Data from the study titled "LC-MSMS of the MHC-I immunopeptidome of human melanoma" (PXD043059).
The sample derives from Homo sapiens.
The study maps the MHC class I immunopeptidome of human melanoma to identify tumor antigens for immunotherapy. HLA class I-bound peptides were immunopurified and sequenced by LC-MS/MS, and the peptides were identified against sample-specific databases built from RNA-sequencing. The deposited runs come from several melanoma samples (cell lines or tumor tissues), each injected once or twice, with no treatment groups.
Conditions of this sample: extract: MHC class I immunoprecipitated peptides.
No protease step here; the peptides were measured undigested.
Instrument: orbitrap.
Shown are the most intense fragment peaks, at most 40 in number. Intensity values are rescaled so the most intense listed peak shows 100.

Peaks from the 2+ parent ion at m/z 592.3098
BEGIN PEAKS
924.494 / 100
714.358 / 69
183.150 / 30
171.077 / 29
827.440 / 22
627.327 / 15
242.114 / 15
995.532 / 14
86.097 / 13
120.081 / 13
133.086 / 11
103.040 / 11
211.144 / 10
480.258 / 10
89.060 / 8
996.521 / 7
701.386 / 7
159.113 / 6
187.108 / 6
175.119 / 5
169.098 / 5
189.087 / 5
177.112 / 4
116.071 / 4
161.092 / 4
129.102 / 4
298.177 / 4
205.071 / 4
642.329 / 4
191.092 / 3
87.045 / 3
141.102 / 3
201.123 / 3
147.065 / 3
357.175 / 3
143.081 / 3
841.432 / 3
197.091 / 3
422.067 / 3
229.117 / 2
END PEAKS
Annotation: {"y_8": 924.494, "y_6": 714.358, "internal PI-CO": 183.150, "b_2-H2O": 171.077, "y_7": 827.440, "y_5": 627.327, "b_3-H2O": 242.114, "y_9": 995.532, "imm(L/I)": 86.097, "imm(F)": 120.081, "internal PI": 211.144, "y_4": 480.258, "y_1": 175.119, "internal AP": 169.098, "b_2": 189.087, "a_2": 161.092, "internal PIS": 298.177, "internal AP-CO": 141.102, "internal IS": 201.123, "b_4": 357.175}
Hits: {"STAPISFGFTR": "99%"}
Modified residues: none
Calculated monoisotopic mass: 1182.6033 Da
Matched intensity: 79%
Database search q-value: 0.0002
From protein: G-patch domain and KOW motifs-containing protein (GPKOW, Q92917)
Residues: 15-25
Taxon: Homo sapiens
Measured neutral mass: 1182.605 Da